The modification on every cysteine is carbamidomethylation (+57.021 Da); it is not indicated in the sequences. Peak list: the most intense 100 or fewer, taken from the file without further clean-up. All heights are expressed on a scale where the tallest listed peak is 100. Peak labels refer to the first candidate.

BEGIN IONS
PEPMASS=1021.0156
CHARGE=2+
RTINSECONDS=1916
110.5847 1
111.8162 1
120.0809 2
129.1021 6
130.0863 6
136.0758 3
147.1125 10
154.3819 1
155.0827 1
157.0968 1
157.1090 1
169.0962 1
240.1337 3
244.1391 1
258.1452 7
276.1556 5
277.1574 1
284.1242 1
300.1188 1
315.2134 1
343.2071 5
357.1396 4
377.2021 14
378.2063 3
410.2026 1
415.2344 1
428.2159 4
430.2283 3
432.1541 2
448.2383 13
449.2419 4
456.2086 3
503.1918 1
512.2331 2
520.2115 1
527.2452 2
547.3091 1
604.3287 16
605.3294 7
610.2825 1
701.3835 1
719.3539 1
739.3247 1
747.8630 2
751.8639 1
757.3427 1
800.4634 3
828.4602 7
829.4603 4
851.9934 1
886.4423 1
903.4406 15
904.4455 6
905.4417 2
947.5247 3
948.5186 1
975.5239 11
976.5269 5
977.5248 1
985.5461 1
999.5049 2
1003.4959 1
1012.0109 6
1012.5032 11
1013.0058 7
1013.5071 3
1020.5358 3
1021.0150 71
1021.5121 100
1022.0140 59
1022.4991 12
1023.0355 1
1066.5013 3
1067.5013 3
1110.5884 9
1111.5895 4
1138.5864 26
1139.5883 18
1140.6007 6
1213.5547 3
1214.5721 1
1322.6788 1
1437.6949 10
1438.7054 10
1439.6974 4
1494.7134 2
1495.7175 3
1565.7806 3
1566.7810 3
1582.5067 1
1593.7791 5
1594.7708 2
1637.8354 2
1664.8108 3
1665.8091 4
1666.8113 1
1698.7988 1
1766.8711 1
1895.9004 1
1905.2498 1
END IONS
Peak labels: y1 +K at 147.1125 | y2 +E at 276.1556 | y3 +T at 377.2021 | y4 +A at 448.2383 | y5 +V at 547.3091 | y6 +G at 604.3287 | y7 +D at 719.3539 | y9 +PS at 903.4406 | y10 +Y at 1066.5013 | y11 +F at 1213.5547 | y16 at 1698.7988 | b2 +RS at 244.1391 | b3 +V at 343.2071 | b8 at 828.4602 | b9 +F at 975.5239 | b10 +Y at 1138.5864 | b12 +PS at 1322.6788 | b13 +D at 1437.6949 | b14 +G at 1494.7134 | b14(2+) at 747.8630 | b15 +V at 1593.7791 | b16 +A at 1664.8108 | y1-H2O at 129.1021 | y1-NH3 at 130.0863 | y2-H2O at 258.1452 | y4-H2O at 430.2283 | a3 at 315.2134 | a8 at 800.4634 | a9 at 947.5247 | a10 at 1110.5884 | a15 at 1565.7806 | prec-H2O(2+) at 1012.0109 | prec-NH3(2+) at 1012.5032 | prec(2+) at 1021.0150 | GV internal at 157.0968 | PSD internal at 300.1188 | PSDG internal at 357.1396 | PSDGV internal at 456.2086 | PSDGVA internal at 527.2452 | immonium F at 120.0809 | immonium Y at 136.0758 | y2 isotope at 277.1574 | y3 isotope at 378.2063 | y4 isotope at 449.2419 | y6 isotope at 605.3294 | b8 isotope at 829.4603 | y9 isotope at 904.4455 | y9 2nd isotope at 905.4417 | b9 isotope at 976.5269 | b9 2nd isotope at 977.5248 | prec-NH3(2+) isotope at 1013.0058 | prec-NH3(2+) 2nd isotope at 1013.5071 | prec(2+) isotope at 1021.5121 | prec(2+) 2nd isotope at 1022.0140 | y10 isotope at 1067.5013 | a10 isotope at 1111.5895 | b10 isotope at 1139.5883 | b10 2nd isotope at 1140.6007 | b13 isotope at 1438.7054 | b13 2nd isotope at 1439.6974 | b14 isotope at 1495.7175 | a15 isotope at 1566.7810 | b15 isotope at 1594.7708 | b16 isotope at 1665.8091 | b16 2nd isotope at 1666.8113
Proposed peptide: RSVPTSTVFYPSDGVATEK - 0.99
Mods: none; Molecular formula: C90H141N23O31; Calculated monoisotopic mass: 2040.0164 Da; Precursor mass error: +0.1 ppm; Protein: Transketolase (TKT, P29401); Protein positions: 438-456; Taxon: Homo sapiens; Precursor neutral mass: 2040.017 Da

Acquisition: Source species: Homo sapiens. How were the ions fragmented? By HCD.